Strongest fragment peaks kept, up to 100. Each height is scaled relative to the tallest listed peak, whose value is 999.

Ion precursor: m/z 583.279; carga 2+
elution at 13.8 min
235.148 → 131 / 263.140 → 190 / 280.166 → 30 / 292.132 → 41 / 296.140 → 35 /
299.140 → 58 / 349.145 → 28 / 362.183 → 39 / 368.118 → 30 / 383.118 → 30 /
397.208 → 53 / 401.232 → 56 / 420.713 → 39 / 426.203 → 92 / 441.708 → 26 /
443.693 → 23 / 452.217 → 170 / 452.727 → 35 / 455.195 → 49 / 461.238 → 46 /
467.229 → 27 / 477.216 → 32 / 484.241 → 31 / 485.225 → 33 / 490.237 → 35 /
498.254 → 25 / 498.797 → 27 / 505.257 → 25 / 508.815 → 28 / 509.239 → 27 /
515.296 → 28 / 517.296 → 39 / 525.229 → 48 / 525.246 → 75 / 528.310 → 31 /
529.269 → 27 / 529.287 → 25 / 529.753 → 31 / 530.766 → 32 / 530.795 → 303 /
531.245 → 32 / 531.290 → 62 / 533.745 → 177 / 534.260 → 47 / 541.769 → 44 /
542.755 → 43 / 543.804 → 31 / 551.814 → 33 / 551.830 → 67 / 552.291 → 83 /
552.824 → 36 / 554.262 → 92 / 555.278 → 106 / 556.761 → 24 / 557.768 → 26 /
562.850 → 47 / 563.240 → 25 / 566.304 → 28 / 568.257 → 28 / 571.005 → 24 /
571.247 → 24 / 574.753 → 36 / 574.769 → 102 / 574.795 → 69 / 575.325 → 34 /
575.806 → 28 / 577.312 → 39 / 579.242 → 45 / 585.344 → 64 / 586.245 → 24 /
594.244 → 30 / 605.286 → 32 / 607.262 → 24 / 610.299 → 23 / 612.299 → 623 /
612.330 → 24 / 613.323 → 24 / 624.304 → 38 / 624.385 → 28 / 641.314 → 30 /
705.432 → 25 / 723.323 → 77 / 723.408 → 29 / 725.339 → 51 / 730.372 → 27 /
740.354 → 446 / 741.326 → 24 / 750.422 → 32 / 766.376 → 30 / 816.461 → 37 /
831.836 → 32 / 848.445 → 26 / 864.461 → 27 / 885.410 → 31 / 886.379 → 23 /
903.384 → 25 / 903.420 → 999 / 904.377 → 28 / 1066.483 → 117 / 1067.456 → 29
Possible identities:
  VYYQGGTYSK	99%
Formula: C54H76N12O17
Calculated mass: 1164.5451 Da
Matched intensity: 54%
Bonds covered: 7 of 9
Protein: Fibrinogen gamma-B chain (FGG, P12799)
Position in protein: 372-381
Species: Bos taurus
Precursor neutral mass: 1164.543 Da
Peptide ends: one end was not made by the enzyme
Residues the ladder does not order: Y8-K10
Annotated peaks: a2 = 235.148 | b2 = 263.140 | internal YQ = 292.132 | y3 = 397.208 | b3 = 426.203 | y8++ = 452.217 | internal YYQ = 455.195 | y4 = 498.254 | y9-NH3++ = 525.229 | y9++ = 533.745 | b4 = 554.262 | y5 = 555.278 | precursor-NH3++ = 574.769 | y6 = 612.299 | y7-NH3 = 723.323 | y7 = 740.354 | y8-H2O = 885.410 | y8 = 903.420 | y9 = 1066.483

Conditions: organism=Bos taurus. Digestion enzyme: trypsin. Instrument | timsTOF Pro.